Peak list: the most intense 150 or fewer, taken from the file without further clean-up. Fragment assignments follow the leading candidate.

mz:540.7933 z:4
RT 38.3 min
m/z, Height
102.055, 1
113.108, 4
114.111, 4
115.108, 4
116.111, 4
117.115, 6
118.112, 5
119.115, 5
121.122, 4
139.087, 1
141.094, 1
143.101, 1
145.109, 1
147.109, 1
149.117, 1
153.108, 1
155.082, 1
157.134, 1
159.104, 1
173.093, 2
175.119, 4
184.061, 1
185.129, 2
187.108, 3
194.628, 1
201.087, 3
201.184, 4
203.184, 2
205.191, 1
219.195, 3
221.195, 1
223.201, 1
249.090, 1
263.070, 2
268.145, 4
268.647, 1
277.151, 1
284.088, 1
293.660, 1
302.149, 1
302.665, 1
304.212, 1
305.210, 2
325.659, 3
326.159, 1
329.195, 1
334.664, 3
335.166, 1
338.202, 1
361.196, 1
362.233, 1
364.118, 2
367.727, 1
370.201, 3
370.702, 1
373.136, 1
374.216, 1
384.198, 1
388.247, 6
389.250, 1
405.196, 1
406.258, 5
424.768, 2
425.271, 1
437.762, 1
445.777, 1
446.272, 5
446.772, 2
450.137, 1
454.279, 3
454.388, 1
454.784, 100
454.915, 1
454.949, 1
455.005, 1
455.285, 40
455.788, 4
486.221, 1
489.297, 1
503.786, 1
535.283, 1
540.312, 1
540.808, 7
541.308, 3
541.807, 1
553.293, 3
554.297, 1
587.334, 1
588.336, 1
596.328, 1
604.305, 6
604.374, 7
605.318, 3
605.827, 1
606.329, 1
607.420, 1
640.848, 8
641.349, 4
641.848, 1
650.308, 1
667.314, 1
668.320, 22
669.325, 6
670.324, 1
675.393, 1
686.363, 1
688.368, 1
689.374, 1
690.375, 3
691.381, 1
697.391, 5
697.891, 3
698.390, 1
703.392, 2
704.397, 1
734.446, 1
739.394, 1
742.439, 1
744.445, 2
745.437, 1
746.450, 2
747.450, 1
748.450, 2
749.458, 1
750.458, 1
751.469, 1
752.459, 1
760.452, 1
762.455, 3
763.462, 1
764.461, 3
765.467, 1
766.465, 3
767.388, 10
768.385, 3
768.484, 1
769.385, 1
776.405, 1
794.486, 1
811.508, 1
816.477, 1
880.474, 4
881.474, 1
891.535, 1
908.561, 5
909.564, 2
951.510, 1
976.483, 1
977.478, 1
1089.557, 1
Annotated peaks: 175.119 = y1; 607.420 = y2; 304.212 = y2 2+; 811.508 = y4; 908.561 = y5; 454.784 = y5 2+; 640.848 = y9 2+; 697.391 = y10 2+; 406.258 = b1; 553.293 = b2; 668.320 = b3; 767.388 = b4; 880.474 = b5; 951.510 = b6; 794.486 = y4-NH3; 891.535 = y5-NH3; 446.272 = y5-NH3 2+; 503.786 = y6-NH3 2+; 596.328 = y8-H2O 2+; 489.297 = b2-CH4SO; 535.283 = b2-H2O; 650.308 = b3-H2O; 703.392 = b4-CH4SO; 816.477 = b5-CH4SO; 739.394 = a4; 155.082 = int PG; 157.134 = int IA-CO; 173.093 = int AE-CO; 185.129 = int IA; 201.087 = int AE; 263.070 = int M[Oxidation]D; 302.149 = int PGF; 373.136 = int AEGD; 734.446 = int PGFK[iTRAQ8plex]; 102.055 = E immonium; 305.210 = whole tag; 113.108 = reporter ion; 114.111 = reporter ion; 115.108 = reporter ion; 116.111 = reporter ion; 117.115 = reporter ion; 118.112 = reporter ion; 119.115 = reporter ion; 121.122 = reporter ion; 446.772 = y5-NH3 2+ isotope; 554.297 = b2 isotope; 641.349 = y9 2+ isotope; 641.848 = y9 2+ 2nd isotope; 669.325 = b3 isotope; 670.324 = b3 2nd isotope; 697.891 = y10 2+ isotope; 698.390 = y10 2+ 2nd isotope; 704.397 = b4-CH4SO isotope; 768.385 = b4 isotope; 769.385 = b4 2nd isotope; 881.474 = b5 isotope; 909.564 = y5 isotope
Proposed sequence: [iTRAQ8plex]-TM[Oxidation]DVIAEGDPGFK[iTRAQ8plex]R - 0.99
Modified residues: an iTRAQ 8-plex tag on the N-terminus, oxidation on M2 and an iTRAQ 8-plex tag on K13
Formula: C80[13C]14H154N24[15N]2O29S
Theoretical neutral mass: 2159.1506 Da
Error: -3.0 ppm
Matched intensity: 60%
Measured neutral mass: 2159.144 Da
Order not fixed by the main ion series: E7-D9, G11-F12

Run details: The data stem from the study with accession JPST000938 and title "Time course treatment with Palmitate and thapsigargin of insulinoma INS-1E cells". The material is from Rattus rattus. Enzyme used for proteolysis: trypsin. MS instrument: LTQ Orbitrap Velos | fragmentation: HCD.